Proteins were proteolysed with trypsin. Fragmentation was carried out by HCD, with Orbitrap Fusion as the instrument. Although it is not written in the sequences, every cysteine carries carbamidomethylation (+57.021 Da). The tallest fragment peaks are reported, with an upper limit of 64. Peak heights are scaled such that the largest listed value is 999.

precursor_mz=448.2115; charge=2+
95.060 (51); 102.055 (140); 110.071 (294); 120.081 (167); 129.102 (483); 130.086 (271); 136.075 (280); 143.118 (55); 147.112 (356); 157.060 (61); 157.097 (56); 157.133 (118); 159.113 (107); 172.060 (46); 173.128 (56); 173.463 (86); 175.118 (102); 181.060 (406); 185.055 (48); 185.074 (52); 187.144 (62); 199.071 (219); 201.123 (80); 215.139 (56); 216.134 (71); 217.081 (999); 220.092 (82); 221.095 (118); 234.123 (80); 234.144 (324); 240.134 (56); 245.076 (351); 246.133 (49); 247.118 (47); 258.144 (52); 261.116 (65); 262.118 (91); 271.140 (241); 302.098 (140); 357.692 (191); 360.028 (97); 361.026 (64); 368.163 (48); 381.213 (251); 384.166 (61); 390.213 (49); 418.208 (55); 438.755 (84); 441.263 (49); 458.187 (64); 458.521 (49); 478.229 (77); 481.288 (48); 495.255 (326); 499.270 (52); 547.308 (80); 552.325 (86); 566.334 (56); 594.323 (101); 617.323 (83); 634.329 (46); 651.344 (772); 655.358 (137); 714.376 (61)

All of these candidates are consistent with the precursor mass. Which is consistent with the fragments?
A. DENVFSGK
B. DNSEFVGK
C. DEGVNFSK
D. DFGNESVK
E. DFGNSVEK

DEGVNFSK, listed as C.

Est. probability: 0.99
Fragment ions: 102.055 (imm. E), 120.081 (imm. F), 129.102 (y1-H2O), 130.086 (y1-NH3), 147.112 (y1), 157.097 (int. GV), 216.134 (y2-H2O), 217.081 (a2), 234.123 (int. NF-CO), 234.144 (y2), 245.076 (b2), 262.118 (int. NF), 271.140 (int. GVN), 302.098 (b3), 381.213 (y3), 418.208 (int. GVNF), 478.229 (y4-NH3), 495.255 (y4), 594.323 (y5), 651.344 (y6)